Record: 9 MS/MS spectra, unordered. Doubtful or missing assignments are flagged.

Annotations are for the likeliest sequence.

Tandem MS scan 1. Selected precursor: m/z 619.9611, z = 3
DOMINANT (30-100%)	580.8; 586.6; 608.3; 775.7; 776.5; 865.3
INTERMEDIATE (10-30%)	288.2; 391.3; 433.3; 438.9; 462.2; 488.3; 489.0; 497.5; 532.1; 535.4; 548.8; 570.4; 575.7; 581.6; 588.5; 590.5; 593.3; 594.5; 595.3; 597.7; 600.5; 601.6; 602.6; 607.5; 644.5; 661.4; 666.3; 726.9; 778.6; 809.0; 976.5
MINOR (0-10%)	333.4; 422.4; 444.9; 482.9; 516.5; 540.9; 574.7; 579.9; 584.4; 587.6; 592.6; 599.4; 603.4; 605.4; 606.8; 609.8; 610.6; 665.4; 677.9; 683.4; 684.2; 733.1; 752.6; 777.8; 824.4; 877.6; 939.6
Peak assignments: 422.4 y3; 482.9 y7 2+; 497.5 b4 or b9 2+; 535.4 y4; 540.9 b10 2+; 588.5 y9 2+; 683.4 b6; 778.6 y5; 809.0 y13 2+; 865.3 y6
Best candidate: QLVRGEPNVSY[Phospho]IC[Carbamidomethyl]SR, probability 85%; else QLVRGEPNVS[Phospho]YIC[Carbamidomethyl]SR, probability 10%
These differ only in where the modification sits.

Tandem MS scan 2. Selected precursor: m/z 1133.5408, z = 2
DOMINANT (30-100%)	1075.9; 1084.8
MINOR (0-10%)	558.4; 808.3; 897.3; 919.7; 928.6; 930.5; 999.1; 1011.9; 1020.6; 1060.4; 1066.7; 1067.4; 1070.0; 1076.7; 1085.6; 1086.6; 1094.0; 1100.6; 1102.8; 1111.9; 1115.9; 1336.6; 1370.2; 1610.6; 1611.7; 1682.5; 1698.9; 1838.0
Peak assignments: 928.6 y10-H3PO4; 1066.7 y11-NH3; 1084.8 parent-H3PO4 2+; 1086.6 b11
Best candidate: TAAKGEATAERPGEAAVASS[Phospho]PSK, probability 65%; else TAAKGEATAERPGEAAVAS[Phospho]SPSK, probability 20%; else TAAKGEATAERPGEAAVASSPS[Phospho]K, probability 5%
These differ only in where the modification sits.

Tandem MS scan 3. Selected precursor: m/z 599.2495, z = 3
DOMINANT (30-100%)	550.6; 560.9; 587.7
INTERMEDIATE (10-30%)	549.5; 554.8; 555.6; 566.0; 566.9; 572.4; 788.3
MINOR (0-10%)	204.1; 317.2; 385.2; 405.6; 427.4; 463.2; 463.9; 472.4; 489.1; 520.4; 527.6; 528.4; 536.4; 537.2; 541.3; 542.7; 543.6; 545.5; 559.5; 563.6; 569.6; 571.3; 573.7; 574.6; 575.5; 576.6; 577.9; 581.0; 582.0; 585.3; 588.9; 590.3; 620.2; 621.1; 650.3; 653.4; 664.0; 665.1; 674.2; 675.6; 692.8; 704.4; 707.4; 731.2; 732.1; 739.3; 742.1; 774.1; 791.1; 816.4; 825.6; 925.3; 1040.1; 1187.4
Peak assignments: 204.1 y2; 317.2 y3; 550.6 y14-H2O 3+ or b14 3+; 566.9 parent-H3PO4 3+; 664.0 y11 2+; 707.4 y12 2+; 739.3 y6; 791.1 y13 2+
Best candidate: QSS[Phospho]SSRDDNM[Oxidation]FQIGK, probability 75%; else QS[Phospho]SSSRDDNM[Oxidation]FQIGK, probability 15%; else QSSS[Phospho]SRDDNM[Oxidation]FQIGK, probability 5%
These differ only in where the modification sits.

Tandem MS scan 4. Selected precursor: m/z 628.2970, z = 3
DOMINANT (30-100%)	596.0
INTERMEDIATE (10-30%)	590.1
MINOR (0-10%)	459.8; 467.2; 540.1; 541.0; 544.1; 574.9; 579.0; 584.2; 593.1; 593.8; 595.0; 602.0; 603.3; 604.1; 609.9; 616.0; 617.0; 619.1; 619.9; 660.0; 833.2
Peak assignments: 574.9 y9 2+; 596.0 parent-H3PO4 3+
Best candidate: RLQS[Phospho]IGTENTEENRR, probability 80%

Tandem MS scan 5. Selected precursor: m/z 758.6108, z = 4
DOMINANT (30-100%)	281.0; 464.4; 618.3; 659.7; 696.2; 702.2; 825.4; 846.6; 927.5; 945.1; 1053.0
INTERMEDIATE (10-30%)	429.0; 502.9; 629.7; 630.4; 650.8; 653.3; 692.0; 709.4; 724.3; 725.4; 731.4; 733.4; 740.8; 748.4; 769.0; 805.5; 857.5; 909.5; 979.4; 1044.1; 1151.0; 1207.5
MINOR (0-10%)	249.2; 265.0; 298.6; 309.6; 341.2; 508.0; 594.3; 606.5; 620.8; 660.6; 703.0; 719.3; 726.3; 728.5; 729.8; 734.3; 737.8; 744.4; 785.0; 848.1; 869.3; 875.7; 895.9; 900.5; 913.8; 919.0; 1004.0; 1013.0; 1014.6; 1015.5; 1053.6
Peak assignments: 309.6 y6 2+; 464.4 y9 2+; 594.3 b5; 618.3 y6; 630.4 b17 3+; 659.7 b11 2+ or b18 3+; 692.0 y14 2+; 702.2 b20-H3PO4 3+ or b19 3+; 731.4 y7; 733.4 b12 2+; 748.4 y15 2+; 769.0 b13 2+; 805.5 b22 3+ or b23-H3PO4 3+; 825.4 b14 2+; 857.5 y17 2+; 900.5 b16-H2O 2+; 909.5 b16 2+ or y9-H2O; 927.5 y9; 945.1 b17 2+; 979.4 b18-H2O 2+; 1004.0 b19-H3PO4 2+; 1044.1 b19-H2O 2+; 1053.0 b19 2+; 1151.0 b21 2+; 1207.5 b22 2+ or b23-H3PO4 2+
Best candidate: RRGS[Phospho]GS[Phospho]VDETLFALPAASEPVIPSSAEK, probability 45%; else RRGSGS[Phospho]VDET[Phospho]LFALPAASEPVIPSSAEK, probability 25%; else RRGS[Phospho]GSVDET[Phospho]LFALPAASEPVIPSSAEK, probability 25%
These differ only in where the modification sits.

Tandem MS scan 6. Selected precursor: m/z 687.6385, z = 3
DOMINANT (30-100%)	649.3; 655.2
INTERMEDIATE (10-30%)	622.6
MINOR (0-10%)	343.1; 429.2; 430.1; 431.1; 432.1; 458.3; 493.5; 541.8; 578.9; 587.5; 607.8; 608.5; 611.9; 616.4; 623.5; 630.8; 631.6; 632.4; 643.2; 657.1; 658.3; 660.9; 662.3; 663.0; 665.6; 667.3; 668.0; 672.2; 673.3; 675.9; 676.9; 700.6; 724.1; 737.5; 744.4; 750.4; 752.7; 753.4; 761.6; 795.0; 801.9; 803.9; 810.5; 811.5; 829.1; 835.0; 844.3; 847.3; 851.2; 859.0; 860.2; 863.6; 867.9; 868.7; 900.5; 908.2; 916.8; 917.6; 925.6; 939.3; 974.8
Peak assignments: 458.3 y4; 587.5 y5; 632.4 b11-H3PO4 2+; 649.3 y11-H2O 2+; 655.2 parent-H3PO4 3+; 753.4 b13-H3PO4 2+; 803.9 b14-H3PO4 2+; 847.3 b7; 863.6 y7
Best candidate: LDNVS[Phospho]HTPSS[Phospho]YIETLPK, probability 40%; else LDNVS[Phospho]HTPS[Phospho]SYIETLPK, probability 30%; else LDNVSHT[Phospho]PSS[Phospho]YIETLPK, probability 10%; else LDNVSHT[Phospho]PS[Phospho]SYIETLPK, probability 10%
These differ only in where the modification sits.

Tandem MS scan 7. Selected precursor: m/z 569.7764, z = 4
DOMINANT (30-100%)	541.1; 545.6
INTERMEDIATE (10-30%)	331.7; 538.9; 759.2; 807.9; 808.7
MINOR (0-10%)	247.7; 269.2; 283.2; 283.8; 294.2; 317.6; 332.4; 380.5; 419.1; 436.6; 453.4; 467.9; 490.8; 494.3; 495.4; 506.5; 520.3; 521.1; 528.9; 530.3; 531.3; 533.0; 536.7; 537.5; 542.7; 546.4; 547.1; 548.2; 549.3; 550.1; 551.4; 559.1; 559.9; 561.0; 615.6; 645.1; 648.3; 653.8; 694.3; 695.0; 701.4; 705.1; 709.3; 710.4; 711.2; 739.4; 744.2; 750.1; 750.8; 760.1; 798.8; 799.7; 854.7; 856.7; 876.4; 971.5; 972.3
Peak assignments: 331.7 b6 2+; 490.8 b13-H3PO4 3+; 494.3 b4; 495.4 b4 isotope; 538.9 y14 3+ or y15-H3PO4 3+; 545.6 parent-H3PO4 4+; 548.2 b5-NH3; 549.3 b5-NH3 isotope; 709.3 y7; 710.4 y13-H3PO4 2+; 807.9 y14 2+; 856.7 y15 2+; 876.4 y8
Best candidate: HRAEAPPLQREDS[Phospho]GTFSLGK, probability 55%; else HRAEAPPLQREDSGTFS[Phospho]LGK, probability 20%; else HRAEAPPLQREDSGT[Phospho]FSLGK, probability 20%
These differ only in where the modification sits.

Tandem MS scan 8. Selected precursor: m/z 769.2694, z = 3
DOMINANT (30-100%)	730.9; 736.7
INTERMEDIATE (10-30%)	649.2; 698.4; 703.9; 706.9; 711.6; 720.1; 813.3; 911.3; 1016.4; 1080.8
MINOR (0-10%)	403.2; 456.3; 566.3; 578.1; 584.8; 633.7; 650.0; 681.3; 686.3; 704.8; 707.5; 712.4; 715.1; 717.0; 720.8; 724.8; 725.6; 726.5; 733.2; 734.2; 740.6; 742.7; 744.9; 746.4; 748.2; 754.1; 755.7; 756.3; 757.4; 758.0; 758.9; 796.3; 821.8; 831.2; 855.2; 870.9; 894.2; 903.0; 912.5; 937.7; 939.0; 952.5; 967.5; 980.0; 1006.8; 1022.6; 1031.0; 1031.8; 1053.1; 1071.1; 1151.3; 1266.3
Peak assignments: 403.2 y3; 566.3 y4; 584.8 b10-H3PO4 2+; 649.2 b11-H3PO4 2+; 681.3 y5; 698.4 b11 2+; 706.9 b12-H3PO4 2+; 736.7 parent-H3PO4 3+; 755.7 b12 2+; 796.3 y6; 813.3 b13 2+; 821.8 b14-H3PO4 2+; 855.2 b7; 870.9 b14 2+; 911.3 y7; 967.5 b16-H3PO4 2+; 1016.4 b16 2+; 1151.3 b9; 1266.3 b10
Best candidate: KS[Phospho]LDSDES[Phospho]EDEDDDYQQK, probability 45%; else KSLDS[Phospho]DES[Phospho]EDEDDDYQQK, probability 40%; else KS[Phospho]LDS[Phospho]DESEDEDDDYQQK, probability 10%
These differ only in where the modification sits.

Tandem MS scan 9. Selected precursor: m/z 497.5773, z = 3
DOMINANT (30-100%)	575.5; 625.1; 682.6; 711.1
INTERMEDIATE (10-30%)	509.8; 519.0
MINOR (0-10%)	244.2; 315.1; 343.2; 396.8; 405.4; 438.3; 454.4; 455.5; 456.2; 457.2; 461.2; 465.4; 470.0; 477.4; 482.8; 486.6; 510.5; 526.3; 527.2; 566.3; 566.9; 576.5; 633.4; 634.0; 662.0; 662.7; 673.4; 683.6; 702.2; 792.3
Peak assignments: none
Best candidate: no confident match

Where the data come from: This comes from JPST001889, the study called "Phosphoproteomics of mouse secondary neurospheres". Taxonomy: Mus musculus. The study asks whether chitinase-like protein 3 (CHIL3), secreted by endothelial colony-forming cells, acts as a niche factor for neural stem cells. Mouse secondary neurospheres were cultured with recombinant CHIL3 or with control medium plus FGF-2 and EGF for 3 or 7 days, and their phosphoproteomes were compared by label-free nanoLC-MS/MS. The proteins had been digested by trypsin. Measurements were performed with LTQ Orbitrap as the instrument. Expect fragment mass errors of up to 0.5 m/z.